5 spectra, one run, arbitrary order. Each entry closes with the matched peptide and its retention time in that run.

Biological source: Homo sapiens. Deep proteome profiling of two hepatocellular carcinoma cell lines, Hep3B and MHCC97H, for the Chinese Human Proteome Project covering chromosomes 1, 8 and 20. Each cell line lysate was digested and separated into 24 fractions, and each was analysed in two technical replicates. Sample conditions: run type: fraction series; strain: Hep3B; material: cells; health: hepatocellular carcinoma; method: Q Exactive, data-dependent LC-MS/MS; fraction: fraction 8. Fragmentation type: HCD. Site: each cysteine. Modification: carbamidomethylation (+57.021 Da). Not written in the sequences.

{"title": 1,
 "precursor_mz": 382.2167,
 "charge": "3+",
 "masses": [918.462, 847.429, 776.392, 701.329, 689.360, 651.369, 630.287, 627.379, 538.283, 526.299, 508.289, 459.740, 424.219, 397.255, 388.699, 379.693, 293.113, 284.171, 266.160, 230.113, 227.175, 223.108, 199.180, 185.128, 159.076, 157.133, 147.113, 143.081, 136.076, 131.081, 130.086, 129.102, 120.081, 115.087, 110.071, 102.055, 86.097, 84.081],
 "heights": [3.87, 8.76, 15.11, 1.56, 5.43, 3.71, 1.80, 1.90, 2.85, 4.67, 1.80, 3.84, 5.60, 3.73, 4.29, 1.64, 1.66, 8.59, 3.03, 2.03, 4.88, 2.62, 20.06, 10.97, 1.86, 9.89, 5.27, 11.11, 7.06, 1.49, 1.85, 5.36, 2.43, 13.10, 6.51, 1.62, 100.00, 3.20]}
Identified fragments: 147.11 [y1], 284.17 [y2], 397.26 [y3], 526.30 [y4], 689.36 [y5], 776.39 [y6], 388.70 [y6++], 847.43 [y7], 424.22 [y7++], 918.46 [y8], 459.74 [y8++], 227.18 [b2], 129.10 [y1-H2O], 130.09 [y1-NH3], 266.16 [y2-H2O], 508.29 [y4-H2O], 379.69 [y6-H2O++], 199.18 [a2], 115.09 [int(AA-CO)], 131.08 [int(AS-CO)], 143.08 [int(AA)], 157.13 [int(LA-CO)], 159.08 [int(AS)], 185.13 [int(LA)], 230.11 [int(AAS)], 293.11 [int(YE)], 84.08 [Imm-K-NH3], 86.10 [Imm-L/I], 102.06 [Imm-E], 110.07 [Imm-H], 136.08 [Imm-Y]
Proposed peptide: ILAASYELHK, 99%
RT: 20.4 min

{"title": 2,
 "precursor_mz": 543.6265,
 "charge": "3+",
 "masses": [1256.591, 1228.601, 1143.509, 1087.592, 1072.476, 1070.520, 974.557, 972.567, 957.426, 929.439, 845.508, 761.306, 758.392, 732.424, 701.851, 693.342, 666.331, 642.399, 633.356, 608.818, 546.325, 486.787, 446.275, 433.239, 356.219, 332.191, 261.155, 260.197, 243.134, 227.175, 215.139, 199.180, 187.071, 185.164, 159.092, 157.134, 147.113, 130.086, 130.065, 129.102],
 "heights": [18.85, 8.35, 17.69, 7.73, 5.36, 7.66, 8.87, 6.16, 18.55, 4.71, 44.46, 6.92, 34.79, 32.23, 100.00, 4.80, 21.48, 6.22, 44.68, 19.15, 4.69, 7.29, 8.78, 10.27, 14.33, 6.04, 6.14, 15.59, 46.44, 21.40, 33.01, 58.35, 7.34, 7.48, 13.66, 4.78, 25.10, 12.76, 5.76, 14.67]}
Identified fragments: 147.11 [y1], 260.20 [y2], 446.28 [y3], 642.40 [y5], 972.57 [y8], 486.79 [y8++], 1087.59 [y9], 608.82 [y10++], 666.33 [y11++], 701.85 [y12++], 758.39 [y13++], 227.18 [b2], 129.10 [y1-H2O], 130.09 [y1-NH3], 693.34 [y12-NH3++], 199.18 [a2], 187.07 [int(AD)], 159.09 [Imm-W]
Proposed peptide: ILADEDSSRPVWLK, 99%
RT: 29.0 min

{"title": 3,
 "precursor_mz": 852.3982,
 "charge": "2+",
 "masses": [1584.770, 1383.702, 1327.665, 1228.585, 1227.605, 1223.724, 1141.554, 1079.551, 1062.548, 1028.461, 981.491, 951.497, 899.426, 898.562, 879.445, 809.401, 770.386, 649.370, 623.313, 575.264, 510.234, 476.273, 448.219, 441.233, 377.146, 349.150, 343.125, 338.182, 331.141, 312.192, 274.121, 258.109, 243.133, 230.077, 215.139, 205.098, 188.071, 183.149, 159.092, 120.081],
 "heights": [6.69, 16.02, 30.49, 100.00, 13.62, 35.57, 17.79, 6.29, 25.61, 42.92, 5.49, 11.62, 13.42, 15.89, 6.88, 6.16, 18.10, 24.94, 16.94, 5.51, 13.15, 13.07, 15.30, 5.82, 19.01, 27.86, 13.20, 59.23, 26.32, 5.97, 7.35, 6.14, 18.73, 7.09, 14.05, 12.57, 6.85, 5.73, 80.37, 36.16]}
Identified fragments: 338.18 [y2], 510.23 [y4], 623.31 [y5], 770.39 [y6], 899.43 [y7], 1028.46 [y8], 1141.55 [y9], 1228.59 [y10], 1327.67 [y11], 230.08 [b3], 377.15 [b4], 349.15 [a4], 205.10 [int(GF)], 215.14 [int(LE-CO)], 243.13 [int(LE)], 120.08 [Imm-F]
Proposed peptide: GDGFVSLEEFLGDYR, 99%
RT: 53.5 min

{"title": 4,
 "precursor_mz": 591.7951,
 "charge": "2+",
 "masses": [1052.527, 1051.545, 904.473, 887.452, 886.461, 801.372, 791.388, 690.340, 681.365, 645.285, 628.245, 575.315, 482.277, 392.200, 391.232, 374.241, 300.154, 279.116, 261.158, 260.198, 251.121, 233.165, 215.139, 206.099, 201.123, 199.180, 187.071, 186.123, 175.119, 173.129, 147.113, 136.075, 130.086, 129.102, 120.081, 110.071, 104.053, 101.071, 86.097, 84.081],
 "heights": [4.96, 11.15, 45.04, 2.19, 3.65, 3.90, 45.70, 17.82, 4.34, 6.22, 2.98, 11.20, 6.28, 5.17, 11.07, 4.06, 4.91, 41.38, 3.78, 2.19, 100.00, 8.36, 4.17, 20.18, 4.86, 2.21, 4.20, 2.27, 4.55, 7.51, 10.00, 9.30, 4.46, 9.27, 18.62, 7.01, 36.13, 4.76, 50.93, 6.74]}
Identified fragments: 147.11 [y1], 260.20 [y2], 374.24 [y3], 575.32 [y5], 690.34 [y6], 791.39 [y7], 904.47 [y8], 1051.55 [y9], 279.12 [b2], 392.20 [b3], 129.10 [y1-H2O], 130.09 [y1-NH3], 886.46 [y8-H2O], 887.45 [y8-NH3], 251.12 [a2], 215.14 [int(LT)], 233.17 [int(FL-CO)], 261.16 [int(FL)], 84.08 [Imm-K-NH3], 86.10 [Imm-L/I], 104.05 [Imm-M], 120.08 [Imm-F]
Proposed peptide: MFLTDSNNIK, 99%
RT: 27.0 min

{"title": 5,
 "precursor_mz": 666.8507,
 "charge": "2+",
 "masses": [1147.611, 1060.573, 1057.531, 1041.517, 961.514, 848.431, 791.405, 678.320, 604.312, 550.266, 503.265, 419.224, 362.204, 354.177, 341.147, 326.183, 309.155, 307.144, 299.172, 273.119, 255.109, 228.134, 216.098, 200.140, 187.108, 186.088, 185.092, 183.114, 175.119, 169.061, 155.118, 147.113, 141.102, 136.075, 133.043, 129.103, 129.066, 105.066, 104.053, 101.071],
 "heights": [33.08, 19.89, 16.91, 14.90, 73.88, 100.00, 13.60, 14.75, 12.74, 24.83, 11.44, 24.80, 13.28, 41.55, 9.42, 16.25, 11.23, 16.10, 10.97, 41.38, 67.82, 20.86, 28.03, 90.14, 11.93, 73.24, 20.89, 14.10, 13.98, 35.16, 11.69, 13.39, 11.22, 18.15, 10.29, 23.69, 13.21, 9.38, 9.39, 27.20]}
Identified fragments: 147.11 [y1], 362.20 [y3], 419.22 [y4], 550.27 [y5], 678.32 [y6], 791.41 [y7], 848.43 [y8], 961.51 [y9], 1060.57 [y10], 1147.61 [y11], 186.09 [b2], 273.12 [b3], 129.10 [y1-H2O], 169.06 [b2-NH3], 255.11 [b3-H2O], 354.18 [b4-H2O], 187.11 [int(SV)], 216.10 [int(QS)], 299.17 [int(GLQ)], 101.07 [Imm-Q], 104.05 [Imm-M]
Proposed peptide: GQSVIGLQMGTNK, 99%
RT: 26.0 min